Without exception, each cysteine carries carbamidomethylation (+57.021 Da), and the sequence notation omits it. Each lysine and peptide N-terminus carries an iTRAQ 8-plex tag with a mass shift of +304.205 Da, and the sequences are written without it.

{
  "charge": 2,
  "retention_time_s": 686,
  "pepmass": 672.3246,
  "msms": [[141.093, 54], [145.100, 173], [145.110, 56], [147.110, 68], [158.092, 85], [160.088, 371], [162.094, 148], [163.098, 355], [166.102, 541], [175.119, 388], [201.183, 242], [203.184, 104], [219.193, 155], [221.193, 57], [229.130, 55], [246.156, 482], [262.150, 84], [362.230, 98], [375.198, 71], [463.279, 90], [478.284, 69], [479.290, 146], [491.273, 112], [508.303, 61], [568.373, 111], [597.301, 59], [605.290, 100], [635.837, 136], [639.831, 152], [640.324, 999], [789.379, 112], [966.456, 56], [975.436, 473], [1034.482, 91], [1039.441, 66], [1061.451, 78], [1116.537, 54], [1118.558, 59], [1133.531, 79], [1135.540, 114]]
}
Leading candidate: GEM[Oxidation]TTEEAR
Reliability: almost certain
Elemental formula: C46[13C]7H90N15[15N]O22S; Monoisotopic mass: 1342.6341 Da; Error: +0.4 ppm; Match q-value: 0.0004; Stretches of unproven order: M3-T4, T5-E6
Peak annotations:
- y1-NH3, 158.09
- y1, 175.12
- y2-NH3, 229.13
- y2, 246.16
- b1, 362.23
- y3, 375.20
- a2, 463.28
- b2, 491.27
- y5, 605.29
- precursor-CH4SO++, 640.32

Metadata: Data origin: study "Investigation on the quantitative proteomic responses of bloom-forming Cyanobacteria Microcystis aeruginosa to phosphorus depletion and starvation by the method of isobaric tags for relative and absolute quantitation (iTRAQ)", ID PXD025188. The sample material stems from Microcystis aeruginosa. Recorded for this sample: strain: FACHB-905; material: cells; medium: BG-11 with varied phosphorus; time: 7 days; mixed conditions: phosphorus 5.4 mg/L (2 replicates), 0.054 mg/L (3 replicates), 0 mg/L (3 replicates); fraction: SCX fraction 5. Digested with trypsin. Run on Q Exactive HF, fragmented with HCD.